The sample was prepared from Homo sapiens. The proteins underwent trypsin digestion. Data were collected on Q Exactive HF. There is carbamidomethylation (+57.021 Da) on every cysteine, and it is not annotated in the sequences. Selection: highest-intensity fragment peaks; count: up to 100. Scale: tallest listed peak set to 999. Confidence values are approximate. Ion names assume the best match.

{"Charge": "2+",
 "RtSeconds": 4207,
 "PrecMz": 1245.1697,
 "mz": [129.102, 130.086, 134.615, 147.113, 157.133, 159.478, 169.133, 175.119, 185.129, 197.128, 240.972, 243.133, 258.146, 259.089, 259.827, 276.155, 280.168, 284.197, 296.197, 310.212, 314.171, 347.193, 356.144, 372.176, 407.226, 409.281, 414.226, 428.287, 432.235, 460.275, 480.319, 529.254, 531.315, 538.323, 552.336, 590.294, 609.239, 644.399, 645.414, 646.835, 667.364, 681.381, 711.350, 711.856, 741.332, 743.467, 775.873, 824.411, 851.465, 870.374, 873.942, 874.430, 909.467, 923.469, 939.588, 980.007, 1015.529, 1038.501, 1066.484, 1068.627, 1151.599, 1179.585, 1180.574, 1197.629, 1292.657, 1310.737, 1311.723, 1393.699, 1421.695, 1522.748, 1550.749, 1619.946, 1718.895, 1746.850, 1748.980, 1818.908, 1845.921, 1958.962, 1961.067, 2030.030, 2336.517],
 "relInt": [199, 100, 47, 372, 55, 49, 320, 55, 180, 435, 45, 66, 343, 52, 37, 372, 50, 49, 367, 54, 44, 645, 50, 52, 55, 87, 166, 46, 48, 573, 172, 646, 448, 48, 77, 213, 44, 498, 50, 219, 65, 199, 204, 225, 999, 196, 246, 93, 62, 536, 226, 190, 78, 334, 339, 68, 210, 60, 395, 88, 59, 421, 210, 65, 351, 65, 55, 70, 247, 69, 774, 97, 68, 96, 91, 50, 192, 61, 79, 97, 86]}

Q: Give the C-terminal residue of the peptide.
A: Lysine, i.e. K.

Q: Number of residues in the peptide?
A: The peptide has 22 residues.

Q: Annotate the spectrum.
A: 147.113 [y1 +K], 276.155 [y2 +E], 347.193 [y3 +A], 460.275 [y4 +L], 531.315 [y5 +A], 644.399 [y6 +L], 743.467 [y7 +V], 939.588 [y9 +PV], 1068.627 [y10 +E], 1310.737 [y12 +LE], 1619.946 [y15 +PVL], 1748.980 [y16 +E], 1961.067 [y18 +PD], 414.226 [b3 +AWR], 529.254 [b4 +D], 741.332 [b6 +PD], 870.374 [b7 +E], 1066.484 [b9 +PV], 1179.585 [b10 +L], 1292.657 [b11 +L], 646.835 [b11++], 1421.695 [b12 +E], 711.350 [b12++], 1550.749 [b13 +E], 775.873 [b13++], 824.411 [b14++ +P], 1746.850 [b15 +V], 873.942 [b15++], 1845.921 [b16 +V], 923.469 [b16++], 980.007 [b17++ +L], 2030.030 [b18 +A], 1015.529 [b18++], 129.102 [y1-H2O], 130.086 [y1-NH3], 258.146 [y2-H2O], 1038.501 [a9], 1393.699 [a12], 1522.748 [a13], 157.133 [int LA-CO], 169.133 [int PV-CO], 185.129 [int LA], 197.128 [int PV], 243.133 [int LE], 284.197 [int VLA], 296.197 [int PVV], 310.212 [int PVL], 314.171 [int LAE], 356.144 [int EEP], 372.176 [int LEE], 409.281 [int PVVL], 480.319 [int PVVLA], 552.336 [int PVLLE], 681.381 [int PVLLEE], 711.856 [b12++ 13C]

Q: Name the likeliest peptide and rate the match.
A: AWRDPDEPVLLEEPVVLALAEK 0.99

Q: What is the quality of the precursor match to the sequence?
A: The m/z calculates to 1245.1679, so the error is +1.4 ppm.